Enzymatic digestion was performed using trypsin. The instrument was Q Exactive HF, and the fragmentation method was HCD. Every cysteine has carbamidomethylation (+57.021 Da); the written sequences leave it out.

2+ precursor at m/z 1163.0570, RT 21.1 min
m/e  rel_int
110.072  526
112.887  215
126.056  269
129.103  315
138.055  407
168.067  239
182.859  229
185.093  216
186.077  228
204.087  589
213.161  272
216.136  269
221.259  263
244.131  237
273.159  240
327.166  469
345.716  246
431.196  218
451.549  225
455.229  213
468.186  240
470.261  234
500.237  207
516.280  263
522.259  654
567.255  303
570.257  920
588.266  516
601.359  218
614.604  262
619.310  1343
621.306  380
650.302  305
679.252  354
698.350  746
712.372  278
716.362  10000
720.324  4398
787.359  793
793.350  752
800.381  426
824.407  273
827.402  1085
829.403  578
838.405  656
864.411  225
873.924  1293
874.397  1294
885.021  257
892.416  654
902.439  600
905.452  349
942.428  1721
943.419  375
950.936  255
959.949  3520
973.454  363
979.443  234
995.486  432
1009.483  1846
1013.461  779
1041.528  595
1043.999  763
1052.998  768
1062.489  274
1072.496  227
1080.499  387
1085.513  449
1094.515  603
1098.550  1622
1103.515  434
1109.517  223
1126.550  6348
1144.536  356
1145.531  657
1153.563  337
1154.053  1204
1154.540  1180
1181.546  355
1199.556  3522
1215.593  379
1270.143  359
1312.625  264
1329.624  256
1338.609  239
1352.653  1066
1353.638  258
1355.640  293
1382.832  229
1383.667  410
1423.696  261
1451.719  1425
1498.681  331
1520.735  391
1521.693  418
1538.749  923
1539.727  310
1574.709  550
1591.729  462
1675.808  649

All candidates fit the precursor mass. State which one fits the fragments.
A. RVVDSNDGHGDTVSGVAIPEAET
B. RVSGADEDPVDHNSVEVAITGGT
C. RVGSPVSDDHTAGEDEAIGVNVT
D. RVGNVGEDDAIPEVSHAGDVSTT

Choice D (RVGNVGEDDAIPEVSHAGDVSTT).

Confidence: near certain, 99%
Explained peaks: 650.30 (y7), 787.36 (y8), 874.40 (y9), 973.45 (y10), 1199.56 (y12), 1312.63 (y13), 1383.67 (y14), 1498.68 (y15), 712.37 (b7), 827.40 (b8), 942.43 (b9), 1013.46 (b10), 1126.55 (b11), 1352.65 (b13), 1451.72 (b14), 1538.75 (b15), 1675.81 (b16), 838.41 (b16++), 873.92 (b17++), 902.44 (b18++), 959.95 (b19++), 1009.48 (b20++), 1053.00 (b21++), 1103.52 (b22++), 1181.55 (y12-H2O), 1109.52 (b11-NH3), 1520.74 (b15-H2O), 1521.69 (b15-NH3), 829.40 (b16-H2O++), 950.94 (b19-H2O++), 1044.00 (b21-H2O++), 1094.52 (b22-H2O++), 1098.55 (a11), 1154.05 (precursor-H2O++), 1154.54 (precursor-NH3++), 110.07 (immonium H)